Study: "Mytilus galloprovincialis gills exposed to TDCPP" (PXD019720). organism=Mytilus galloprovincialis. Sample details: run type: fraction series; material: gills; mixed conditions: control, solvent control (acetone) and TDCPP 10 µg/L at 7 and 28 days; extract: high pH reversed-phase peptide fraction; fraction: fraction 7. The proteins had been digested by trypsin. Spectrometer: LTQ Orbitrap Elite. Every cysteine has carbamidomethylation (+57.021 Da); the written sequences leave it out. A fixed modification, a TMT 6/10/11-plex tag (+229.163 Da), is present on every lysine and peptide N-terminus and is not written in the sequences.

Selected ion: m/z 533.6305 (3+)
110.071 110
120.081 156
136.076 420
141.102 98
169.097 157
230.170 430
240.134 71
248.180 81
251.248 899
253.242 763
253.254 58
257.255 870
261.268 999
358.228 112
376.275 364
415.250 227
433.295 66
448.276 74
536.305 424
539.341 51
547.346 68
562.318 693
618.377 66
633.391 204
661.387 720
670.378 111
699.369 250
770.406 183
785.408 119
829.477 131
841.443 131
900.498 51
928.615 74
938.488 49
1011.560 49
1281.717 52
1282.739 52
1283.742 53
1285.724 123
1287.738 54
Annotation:
immonium F 120.081
immonium Y 136.076
internal PA-CO 141.102
internal PA 169.097
tag ion 230.170
internal PAA 240.134
b1 358.228
y1 376.275
b2 415.250
y2 536.305
b3 562.318
a4 633.391
b4 661.387
y3 699.369
y4 770.406
b6 829.477
y5 841.443
y6 938.488
Interpretation: QGFVPAAYCK, very high
Mods: only the fixed ones; Precursor mass error: +0.3 ppm; Intensity explained: 50%; Cleavages seen: 9 of 9; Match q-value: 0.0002; From protein: Spectrin alpha (MGAL_10B045158, A0A8B6D810); Location: 1028-1037; Protein's organism: Mytilus galloprovincialis